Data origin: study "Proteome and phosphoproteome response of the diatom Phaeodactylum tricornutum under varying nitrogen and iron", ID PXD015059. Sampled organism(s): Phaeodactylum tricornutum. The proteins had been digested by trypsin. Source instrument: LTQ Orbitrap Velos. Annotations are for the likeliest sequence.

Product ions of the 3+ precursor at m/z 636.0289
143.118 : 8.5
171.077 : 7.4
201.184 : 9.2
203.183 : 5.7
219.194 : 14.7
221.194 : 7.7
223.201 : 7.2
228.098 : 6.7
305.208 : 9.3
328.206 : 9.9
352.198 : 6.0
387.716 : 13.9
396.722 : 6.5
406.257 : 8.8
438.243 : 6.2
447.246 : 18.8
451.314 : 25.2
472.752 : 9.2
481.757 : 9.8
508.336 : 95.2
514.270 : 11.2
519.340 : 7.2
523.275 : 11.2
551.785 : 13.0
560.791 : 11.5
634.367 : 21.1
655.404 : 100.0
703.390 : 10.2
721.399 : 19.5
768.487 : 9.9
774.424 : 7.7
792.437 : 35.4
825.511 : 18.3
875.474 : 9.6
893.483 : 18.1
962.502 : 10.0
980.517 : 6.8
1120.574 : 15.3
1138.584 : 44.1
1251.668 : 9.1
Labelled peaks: y3 655.404 | y2 508.336 | b9 1138.584 | b5 792.437 | y1 451.314 | b3 634.367 | b4 721.399 | y5 825.511 | b6 893.483 | b9-H2O 1120.574 | b4-H2O 703.390 | b7-H2O 962.502 | y4 768.487 | y3++ 328.206 | b6-H2O 875.474 | intact tag 305.208 | b10 1251.668 | b1 406.257 | b5-H2O 774.424 | b2 519.340 | b7 980.517
Peptide candidates:
1) (+304.21)-TLDSATSTGIFGK(+304.21), probability 0.99
Modified residues: an iTRAQ 8-plex tag on the N-terminus and an iTRAQ 8-plex tag on K13
Mass error: -1.0 ppm
Share of listed intensity explained: 73%
Bond coverage: 12 of 12
Protein's organism: Phaeodactylum tricornutum
Observed mass: 1905.065 Da
Residues whose order the peaks leave open: none